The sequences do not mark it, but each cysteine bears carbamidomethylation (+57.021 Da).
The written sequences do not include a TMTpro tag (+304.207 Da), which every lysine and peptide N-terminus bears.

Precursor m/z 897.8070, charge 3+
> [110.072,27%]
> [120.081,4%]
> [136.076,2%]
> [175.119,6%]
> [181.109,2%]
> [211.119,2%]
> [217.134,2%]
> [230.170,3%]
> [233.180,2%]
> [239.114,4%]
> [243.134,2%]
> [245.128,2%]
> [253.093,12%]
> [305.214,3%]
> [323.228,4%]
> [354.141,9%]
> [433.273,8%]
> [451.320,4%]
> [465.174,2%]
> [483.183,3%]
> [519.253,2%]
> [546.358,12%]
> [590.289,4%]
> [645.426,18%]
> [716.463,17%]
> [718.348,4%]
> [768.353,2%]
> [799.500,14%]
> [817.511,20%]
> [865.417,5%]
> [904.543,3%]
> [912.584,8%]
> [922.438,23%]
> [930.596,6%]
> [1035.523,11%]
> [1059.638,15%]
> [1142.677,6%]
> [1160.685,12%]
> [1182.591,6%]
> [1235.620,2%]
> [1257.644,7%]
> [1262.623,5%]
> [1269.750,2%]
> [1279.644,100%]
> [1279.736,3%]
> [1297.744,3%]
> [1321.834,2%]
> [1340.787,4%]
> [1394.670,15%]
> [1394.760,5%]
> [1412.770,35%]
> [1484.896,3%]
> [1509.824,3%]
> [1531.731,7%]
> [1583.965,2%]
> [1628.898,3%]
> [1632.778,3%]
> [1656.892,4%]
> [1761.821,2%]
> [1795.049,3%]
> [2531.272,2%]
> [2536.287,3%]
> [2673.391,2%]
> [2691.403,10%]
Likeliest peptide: QLVATLETHDPFLGFQATNER
Confidence: secure, 99%
Could also be: n/a
Modified residues: only the fixed ones; Chemical formula: C114[13C]7H188N30[15N]2O37; Calculated mass: 2690.3989 Da; Intensity explained: 90%; Bonds covered: 18 of 20; Measured neutral mass: 2690.399 Da; Order not fixed by the main ion series: T18-E20
Assignments: [(110.072, "H immonium"), (120.081, "F immonium"), (175.119, "y1"), (211.119, "int(TH-CO)"), (217.134, "int(PF-CO)"), (239.114, "int(TH)"), (243.134, "int(LE)"), (245.128, "int(PF)"), (253.093, "int(HD)"), (305.214, "intact tag"), (354.141, "int(THD)"), (433.273, "b1"), (483.183, "int(ETHD)"), (519.253, "y4"), (546.358, "b2"), (590.289, "y5"), (645.426, "b3"), (716.463, "b4"), (718.348, "y6"), (799.500, "b5-H2O"), (817.511, "b5"), (865.417, "y7"), (912.584, "b6-H2O"), (922.438, "y8"), (930.596, "b6"), (1035.523, "y9"), (1059.638, "b7"), (1142.677, "b8-H2O"), (1160.685, "b8"), (1182.591, "y10"), (1262.623, "y11-NH3"), (1269.750, "a9"), (1279.644, "y11"), (1279.736, "b9-H2O"), (1297.744, "b9"), (1394.670, "y12"), (1394.760, "b10-H2O"), (1412.770, "b10"), (1509.824, "b11"), (1531.731, "y13"), (1628.898, "a12"), (1632.778, "y14"), (1656.892, "b12"), (1761.821, "y15"), (2691.403, "parent")]

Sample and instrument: Derived from Python bivittatus. Sample details: material: heart ventricle tissue; mixed: pooled feeding timepoints (TMT multiplex). Protease: trypsin. The instrument in this experiment was Q Exactive HF-X. The peak lists were processed by MaxQuant, which moves fragments of known charge to their 1+ m/z.